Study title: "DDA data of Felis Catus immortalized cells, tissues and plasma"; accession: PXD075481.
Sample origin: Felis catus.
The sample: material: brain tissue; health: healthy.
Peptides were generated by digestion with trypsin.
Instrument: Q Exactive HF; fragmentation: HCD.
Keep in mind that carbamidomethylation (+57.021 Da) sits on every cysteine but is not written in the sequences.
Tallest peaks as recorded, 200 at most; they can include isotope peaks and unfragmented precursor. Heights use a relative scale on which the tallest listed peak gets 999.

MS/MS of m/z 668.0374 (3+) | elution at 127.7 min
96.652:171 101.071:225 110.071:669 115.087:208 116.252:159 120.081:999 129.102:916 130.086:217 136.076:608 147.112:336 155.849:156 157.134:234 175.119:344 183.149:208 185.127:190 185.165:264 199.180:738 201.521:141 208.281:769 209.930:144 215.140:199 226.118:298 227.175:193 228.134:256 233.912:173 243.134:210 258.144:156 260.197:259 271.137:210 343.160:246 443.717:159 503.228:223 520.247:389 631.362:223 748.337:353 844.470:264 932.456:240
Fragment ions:
- y1+ +K, 147.11
- y2+ +L, 260.20
- y5+ +ELE, 631.36
- y7+ +NV, 844.47
- b4+, 520.25
- b6+ +PM, 748.34
- b8+ +IA, 932.46
- y1-H2O+, 129.10
- y1-NH3+, 130.09
- b4-NH3+, 503.23
- int NVE, 343.16
- immonium Y, 136.08
What it could be:
1) KYNNPMIALLNVELELK: 90%
Modifications: none | Formula: C91H152N22O26S | Precursor mass error: -3.3 ppm | Matched intensity: 36% | Backbone bonds with an ion: 7 of 16 | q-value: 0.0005 | Source protein: T-complex protein 1 subunit eta (CCT7, A0ABI7X8I1) | Taxon: Felis catus | Residues whose order the peaks leave open: K1-N4, P5-M6, I7-A8, N11-V12, E13-E15